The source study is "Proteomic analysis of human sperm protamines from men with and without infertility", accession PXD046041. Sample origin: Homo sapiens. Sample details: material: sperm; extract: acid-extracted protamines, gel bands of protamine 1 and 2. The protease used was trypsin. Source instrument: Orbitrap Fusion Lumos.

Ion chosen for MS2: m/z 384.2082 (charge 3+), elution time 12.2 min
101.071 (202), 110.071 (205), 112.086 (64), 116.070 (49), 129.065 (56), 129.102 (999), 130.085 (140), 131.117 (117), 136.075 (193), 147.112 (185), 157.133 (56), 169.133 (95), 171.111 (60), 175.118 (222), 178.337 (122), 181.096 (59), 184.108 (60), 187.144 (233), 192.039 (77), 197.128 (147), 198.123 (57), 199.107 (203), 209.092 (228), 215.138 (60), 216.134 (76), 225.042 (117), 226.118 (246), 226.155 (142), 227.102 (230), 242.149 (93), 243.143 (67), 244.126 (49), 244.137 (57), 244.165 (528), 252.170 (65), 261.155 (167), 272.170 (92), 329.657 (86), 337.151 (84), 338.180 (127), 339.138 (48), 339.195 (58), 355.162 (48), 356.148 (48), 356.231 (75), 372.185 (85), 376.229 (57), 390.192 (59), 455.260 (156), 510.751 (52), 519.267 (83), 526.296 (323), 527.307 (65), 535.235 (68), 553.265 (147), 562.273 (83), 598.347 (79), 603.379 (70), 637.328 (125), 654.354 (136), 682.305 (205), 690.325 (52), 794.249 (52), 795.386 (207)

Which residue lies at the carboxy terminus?
That is lysine (K).

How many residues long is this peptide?
The peptide is 9 residues long.

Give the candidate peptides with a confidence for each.
INKIEYENK (99%)

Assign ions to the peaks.
129.10 y1-H2O, 130.09 y1-NH3, 136.08 Imm-Y, 147.11 y1, 226.16 b4-H2O++, 243.14 y2-H2O, 244.13 y2-NH3, 261.16 y2, 356.23 b3, 372.19 y3-H2O, 390.19 y3, 510.75 y8-NH3++, 519.27 y8++, 535.24 internal IEYE, 553.27 y4, 598.35 b5, 682.31 y5, 795.39 y6